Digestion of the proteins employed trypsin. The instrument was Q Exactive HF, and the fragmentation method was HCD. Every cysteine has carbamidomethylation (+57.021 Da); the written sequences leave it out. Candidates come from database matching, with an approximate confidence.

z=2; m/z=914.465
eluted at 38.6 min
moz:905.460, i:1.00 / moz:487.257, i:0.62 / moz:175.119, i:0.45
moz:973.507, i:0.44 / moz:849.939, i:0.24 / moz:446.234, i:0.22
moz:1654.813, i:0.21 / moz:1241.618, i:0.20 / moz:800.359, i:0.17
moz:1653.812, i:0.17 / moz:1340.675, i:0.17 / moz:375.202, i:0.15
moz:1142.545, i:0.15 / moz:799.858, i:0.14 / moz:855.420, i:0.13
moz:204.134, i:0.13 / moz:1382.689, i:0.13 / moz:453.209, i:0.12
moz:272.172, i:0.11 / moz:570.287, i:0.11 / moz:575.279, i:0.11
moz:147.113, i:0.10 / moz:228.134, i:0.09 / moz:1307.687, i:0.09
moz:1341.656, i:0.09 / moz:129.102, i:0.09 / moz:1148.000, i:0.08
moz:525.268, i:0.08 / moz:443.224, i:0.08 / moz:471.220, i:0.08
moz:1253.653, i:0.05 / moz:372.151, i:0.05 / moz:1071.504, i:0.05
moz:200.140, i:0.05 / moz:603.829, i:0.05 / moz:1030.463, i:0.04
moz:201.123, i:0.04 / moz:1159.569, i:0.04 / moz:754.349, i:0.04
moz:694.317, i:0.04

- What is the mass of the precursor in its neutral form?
  By the relation M = (m/z − 1.00728) × 2, M is 1826.915 Da.

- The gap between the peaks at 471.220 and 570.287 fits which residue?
  The peaks are 99.067 apart, matching valine (V) with residue mass 99.068.

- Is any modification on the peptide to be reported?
  None.

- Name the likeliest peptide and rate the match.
  1. EGANVVVADLREEAAER: 99%

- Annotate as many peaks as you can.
  175.119 is y1; 372.151 is b4; 375.202 is y3; 443.224 is a5; 446.234 is y4; 453.209 is b5-H2O; 471.220 is b5; 487.257 is y8^2+; 570.287 is b6; 575.279 is y5; 849.939 is y16^2+; 855.420 is b9; 905.460 is parent-H2O^2+; 973.507 is y8; 1071.504 is y9-NH3; 1142.545 is y10-NH3; 1159.569 is y10; 1241.618 is y11-NH3; 1253.653 is b12; 1340.675 is y12-NH3; 1382.689 is b13; 1653.812 is b16; 1654.813 is b16 iso1